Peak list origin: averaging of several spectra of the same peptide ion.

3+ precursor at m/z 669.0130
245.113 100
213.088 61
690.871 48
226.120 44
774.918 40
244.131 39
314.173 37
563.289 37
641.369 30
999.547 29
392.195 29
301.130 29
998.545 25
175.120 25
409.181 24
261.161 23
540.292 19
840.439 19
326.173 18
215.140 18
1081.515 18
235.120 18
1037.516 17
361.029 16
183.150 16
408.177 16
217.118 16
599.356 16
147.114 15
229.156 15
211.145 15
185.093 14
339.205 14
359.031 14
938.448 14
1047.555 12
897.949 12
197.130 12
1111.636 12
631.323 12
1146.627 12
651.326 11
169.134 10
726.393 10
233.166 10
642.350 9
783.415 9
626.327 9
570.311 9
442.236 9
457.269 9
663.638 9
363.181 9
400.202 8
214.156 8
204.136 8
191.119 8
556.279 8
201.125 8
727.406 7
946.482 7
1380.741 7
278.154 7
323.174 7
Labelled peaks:
y1 +K 147.114
y2 +M 278.154
y5 +PST 563.289
y9 1047.555
y10 +V 1146.627
y11^2 +H 642.350
y12 +P 1380.741
y12^2 690.871
y13^2 +A 726.393
y14^2 +P 774.918
y15^2 +M 840.439
y16^2 +D 897.949
y17^2 +P 946.482
y17^3 631.323
b2 +LP 211.145
b3 +D 326.173
a2 183.150
Putative peptide: LPDMPAPHVENLKPSTMK, very high, 99%
Calculated mass: 2004.0173 Da
Cleavages seen: 12 of 17

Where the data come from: The material is from Escherichia coli. Precursor fragmentation: HCD.